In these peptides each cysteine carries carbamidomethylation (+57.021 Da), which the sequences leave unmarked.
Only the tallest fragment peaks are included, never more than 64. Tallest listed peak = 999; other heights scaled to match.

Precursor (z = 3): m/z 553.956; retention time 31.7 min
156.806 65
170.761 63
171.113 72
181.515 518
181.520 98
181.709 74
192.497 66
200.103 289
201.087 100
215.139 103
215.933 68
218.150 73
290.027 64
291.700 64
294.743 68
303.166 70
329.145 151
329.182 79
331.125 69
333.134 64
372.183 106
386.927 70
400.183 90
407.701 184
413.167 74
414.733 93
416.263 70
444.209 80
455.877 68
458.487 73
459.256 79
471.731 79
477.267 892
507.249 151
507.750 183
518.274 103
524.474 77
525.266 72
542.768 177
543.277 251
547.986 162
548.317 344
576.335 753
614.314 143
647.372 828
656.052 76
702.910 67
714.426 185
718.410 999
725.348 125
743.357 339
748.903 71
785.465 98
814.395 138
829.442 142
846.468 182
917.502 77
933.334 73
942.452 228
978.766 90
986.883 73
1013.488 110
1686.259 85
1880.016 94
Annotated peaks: 218.150: y2, 477.267: y5, 576.335: y6, 647.372: y7, 718.410: y8, 846.468: y9, 917.502: y10, 459.256: y10++, 215.139: b2, 329.182: b3, 444.209: b4, 543.277: b5, 614.314: b6, 743.357: b7, 814.395: b8, 942.452: b9, 1013.488: b10, 829.442: y9-NH3, 414.733: y9-H2O++, 525.266: b5-H2O, 725.348: b7-H2O, 171.113: int(VA), 200.103: int(AQ), 201.087: int(AE), 329.145: int(NDV), 331.125: int(TND), 400.183: int(NDVA)
Proposed peptides:
1. LTNDVAEAQAAVGTTAK (99%)
Modifications: none | Formula: C69H118N20O27 | Explained intensity: 61% | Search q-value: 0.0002 | Protein match: Flagellar associated protein (CHLRE_02g077600v5, A0A2K3E0D7) | Residues: 1217-1233 | Protein's organism: Chlamydomonas reinhardtii | Stretches of unproven order: L1-T2, G13-T15, A16-K17

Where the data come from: Species of origin: Chlamydomonas reinhardtii. Experimental condition: strain: CC-4422 (dhc1b-3, mt+); genotype: dhc1b-3 temperature-sensitive dynein-2 heavy chain mutant; material: cilia; treatment: 34 °C for 10 hours, in situ DSSO cross-linking; medium: Tris-acetate-phosphate (TAP); extract: DSSO cross-linked peptides, size exclusion chromatography fraction; fraction: SEC C4. Cleavage enzyme: trypsin. Data were collected on Orbitrap Eclipse.